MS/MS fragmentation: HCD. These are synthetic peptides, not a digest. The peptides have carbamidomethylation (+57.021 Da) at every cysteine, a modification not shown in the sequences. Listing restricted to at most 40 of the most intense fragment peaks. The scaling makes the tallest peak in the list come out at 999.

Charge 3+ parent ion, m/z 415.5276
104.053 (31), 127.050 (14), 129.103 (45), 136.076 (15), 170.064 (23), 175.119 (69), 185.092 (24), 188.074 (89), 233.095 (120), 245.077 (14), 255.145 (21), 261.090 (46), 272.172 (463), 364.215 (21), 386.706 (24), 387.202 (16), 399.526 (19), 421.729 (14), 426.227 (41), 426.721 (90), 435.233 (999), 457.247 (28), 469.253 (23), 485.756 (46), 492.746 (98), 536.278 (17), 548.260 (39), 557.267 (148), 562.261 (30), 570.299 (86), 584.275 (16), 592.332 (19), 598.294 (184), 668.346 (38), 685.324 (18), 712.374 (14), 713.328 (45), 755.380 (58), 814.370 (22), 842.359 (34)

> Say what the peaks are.
175.119 = y1, 272.172 = y2, 386.706 = y7++, 435.233 = y8++, 492.746 = y9++, 557.267 = y10++, 261.090 = b2, 255.145 = y2-NH3, 668.346 = y6-NH3, 755.380 = y7-NH3, 426.227 = y8-H2O++, 426.721 = y8-NH3++, 548.260 = y10-H2O++, 233.095 = a2, 185.092 = int PS, 245.077 = int ED, 469.253 = int PSGAR, 598.294 = int PSGARE, 104.053 = imm(M)

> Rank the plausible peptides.
1. MEDPSGAREPR (0.99)

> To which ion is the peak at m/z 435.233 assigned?
mz=435.233; ion=y8++; description=the last 8 residues (PSGAREPR), charge 2+

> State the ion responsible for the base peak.
mz=435.233; ion=y8++; description=the last 8 residues (PSGAREPR), charge 2+

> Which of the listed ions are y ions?
y1, y2, y7, y8, y9 and y10.